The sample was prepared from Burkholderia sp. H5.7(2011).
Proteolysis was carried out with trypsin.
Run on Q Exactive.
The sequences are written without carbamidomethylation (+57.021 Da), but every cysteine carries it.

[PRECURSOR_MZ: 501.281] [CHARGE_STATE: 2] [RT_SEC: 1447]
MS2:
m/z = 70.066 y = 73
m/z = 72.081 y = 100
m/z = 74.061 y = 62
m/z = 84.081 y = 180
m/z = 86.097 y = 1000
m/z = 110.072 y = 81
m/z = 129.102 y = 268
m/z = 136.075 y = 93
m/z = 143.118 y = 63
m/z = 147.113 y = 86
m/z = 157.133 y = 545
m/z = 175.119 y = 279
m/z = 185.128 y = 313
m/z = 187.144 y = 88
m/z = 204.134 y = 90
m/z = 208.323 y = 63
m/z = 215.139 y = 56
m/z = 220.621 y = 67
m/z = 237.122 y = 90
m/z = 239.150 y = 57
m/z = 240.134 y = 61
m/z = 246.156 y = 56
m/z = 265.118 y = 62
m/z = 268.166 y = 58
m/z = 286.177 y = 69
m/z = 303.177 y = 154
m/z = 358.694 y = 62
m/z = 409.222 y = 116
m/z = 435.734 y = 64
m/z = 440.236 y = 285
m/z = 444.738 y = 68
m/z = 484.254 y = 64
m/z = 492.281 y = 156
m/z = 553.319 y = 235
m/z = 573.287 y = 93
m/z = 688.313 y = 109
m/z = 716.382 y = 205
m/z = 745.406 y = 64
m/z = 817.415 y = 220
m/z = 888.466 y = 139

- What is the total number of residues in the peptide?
  Number of residues: 9.

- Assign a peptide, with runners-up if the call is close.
  IATYLHGAR - 99%

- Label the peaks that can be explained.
  175.12 y1, 246.16 y2, 303.18 y3, 440.24 y4, 220.62 y4^2+, 553.32 y5, 716.38 y6, 358.69 y6^2+, 409.22 y7^2+, 888.47 y8, 444.74 y8^2+, 185.13 b2, 286.18 b3, 435.73 y8-H2O^2+, 268.17 b3-H2O, 157.13 a2, 237.12 int TY-CO, 265.12 int TY, 74.06 immonium T, 86.10 immonium L/I, 110.07 immonium H, 136.08 immonium Y

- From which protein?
  Elongation factor Ts (tsf, A0AA88Z7Q1, Burkholderia cepacia), residues 150 to 158; number of other genes with the same peptide: 1.

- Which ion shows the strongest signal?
  The ion observed at m/z 86.097 is immonium L/I. It represents the immonium ion of leucine or isoleucine.